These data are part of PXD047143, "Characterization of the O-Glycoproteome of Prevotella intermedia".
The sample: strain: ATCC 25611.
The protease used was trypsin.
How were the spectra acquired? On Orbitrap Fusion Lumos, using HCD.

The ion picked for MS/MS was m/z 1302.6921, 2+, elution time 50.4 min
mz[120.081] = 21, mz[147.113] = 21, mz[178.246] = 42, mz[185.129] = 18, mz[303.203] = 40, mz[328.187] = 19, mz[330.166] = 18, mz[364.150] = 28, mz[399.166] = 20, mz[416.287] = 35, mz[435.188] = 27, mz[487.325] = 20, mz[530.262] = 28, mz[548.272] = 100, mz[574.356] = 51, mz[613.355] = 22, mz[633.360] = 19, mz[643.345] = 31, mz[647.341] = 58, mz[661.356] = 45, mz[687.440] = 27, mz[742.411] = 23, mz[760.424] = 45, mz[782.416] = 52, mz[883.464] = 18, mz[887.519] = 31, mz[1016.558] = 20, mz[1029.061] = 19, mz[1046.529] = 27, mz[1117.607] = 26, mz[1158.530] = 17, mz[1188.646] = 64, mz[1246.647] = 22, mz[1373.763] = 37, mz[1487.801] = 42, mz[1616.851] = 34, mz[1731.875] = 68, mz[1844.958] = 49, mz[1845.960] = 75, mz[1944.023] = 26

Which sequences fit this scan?
IAFTDLVIDENGKATEAEISALGVK (very strong, 99%)

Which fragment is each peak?
immonium F = 120.08; y1 = 147.11; b2 = 185.13; y3 = 303.20; int. DLV = 328.19; int. TDL = 330.17; int. FTD = 364.15; y4 = 416.29; int. AFTD = 435.19; y5 = 487.33; b5-H2O = 530.26; b5 = 548.27; y6 = 574.36; a6 = 633.36; b6-H2O = 643.35; b6 = 661.36; y7 = 687.44; b7-H2O = 742.41; b7 = 760.42; y9 = 887.52; y10 = 1016.56; y20++ = 1029.06; y11 = 1117.61; y12 = 1188.65; y14 = 1373.76; y16 = 1616.85; y17 = 1731.88; y18 = 1844.96; y18 isotope = 1845.96; y19 = 1944.02